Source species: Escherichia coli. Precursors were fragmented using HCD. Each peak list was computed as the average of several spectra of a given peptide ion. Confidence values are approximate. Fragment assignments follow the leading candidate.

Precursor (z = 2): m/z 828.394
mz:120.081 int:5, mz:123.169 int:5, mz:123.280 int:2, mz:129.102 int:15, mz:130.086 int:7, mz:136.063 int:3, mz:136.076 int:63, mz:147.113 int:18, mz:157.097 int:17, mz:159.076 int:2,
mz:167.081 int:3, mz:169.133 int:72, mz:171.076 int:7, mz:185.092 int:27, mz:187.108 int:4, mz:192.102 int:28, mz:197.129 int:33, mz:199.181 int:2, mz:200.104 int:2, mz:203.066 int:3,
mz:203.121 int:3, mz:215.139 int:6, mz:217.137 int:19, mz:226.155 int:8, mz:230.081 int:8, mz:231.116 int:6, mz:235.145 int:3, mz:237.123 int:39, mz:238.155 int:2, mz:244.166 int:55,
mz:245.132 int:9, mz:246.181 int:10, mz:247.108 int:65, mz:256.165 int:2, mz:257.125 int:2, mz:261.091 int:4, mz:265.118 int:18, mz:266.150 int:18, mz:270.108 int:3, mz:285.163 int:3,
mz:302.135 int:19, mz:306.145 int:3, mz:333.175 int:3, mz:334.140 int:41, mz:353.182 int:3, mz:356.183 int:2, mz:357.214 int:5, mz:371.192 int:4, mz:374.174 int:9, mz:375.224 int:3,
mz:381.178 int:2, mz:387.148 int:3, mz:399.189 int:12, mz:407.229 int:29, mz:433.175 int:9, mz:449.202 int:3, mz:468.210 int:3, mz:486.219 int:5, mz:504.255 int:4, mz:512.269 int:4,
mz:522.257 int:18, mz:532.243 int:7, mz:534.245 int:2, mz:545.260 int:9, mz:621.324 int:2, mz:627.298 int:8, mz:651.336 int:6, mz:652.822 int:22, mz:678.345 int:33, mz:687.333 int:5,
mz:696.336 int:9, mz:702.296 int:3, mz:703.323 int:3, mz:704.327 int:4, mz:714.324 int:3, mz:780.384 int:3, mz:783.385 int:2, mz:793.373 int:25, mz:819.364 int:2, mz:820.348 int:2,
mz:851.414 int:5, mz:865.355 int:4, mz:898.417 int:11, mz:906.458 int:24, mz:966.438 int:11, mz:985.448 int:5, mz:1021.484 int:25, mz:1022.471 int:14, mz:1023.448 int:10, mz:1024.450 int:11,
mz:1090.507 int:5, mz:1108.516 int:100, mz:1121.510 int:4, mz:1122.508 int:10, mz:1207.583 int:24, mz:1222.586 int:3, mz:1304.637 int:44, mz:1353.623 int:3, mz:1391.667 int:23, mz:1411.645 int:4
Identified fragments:
129.102,y1-H2O
130.086,y1-NH3
136.076,Imm-Y
147.113,y1
157.097,internal GV
167.081,internal SP-H2O
169.133,internal PV-CO
185.092,internal SP
187.108,internal VS
197.129,internal PV
203.066,internal SD
226.155,y2-H2O
237.123,a2
244.166,y2
247.108,b2-H2O
265.118,b2
302.135,internal VSD
334.140,b3-H2O
371.192,internal SPVS
387.148,internal DGVD
399.189,internal PVSD
407.229,y3
449.202,b4
512.269,internal PVSDL
522.257,y4
621.324,y5
627.298,internal PVSDLD
652.822,y12^2+
678.345,y6
687.333,y13-H2O^2+
696.336,y13^2+
793.373,y7
906.458,y8
1021.484,y9
1022.471,y9 M+1
1090.507,y10-H2O
1108.516,y10
1207.583,y11
1304.637,y12
1391.667,y13
Candidate: YTSPVSDLDGVDYPK 99%
Formula: C74H110N16O27; Calculated mass: 1654.7726 Da; Intensity explained: 74%; Cleavages seen: 13 of 14; From protein: Protein/nucleic acid deglycase 1 (hchA, P31658)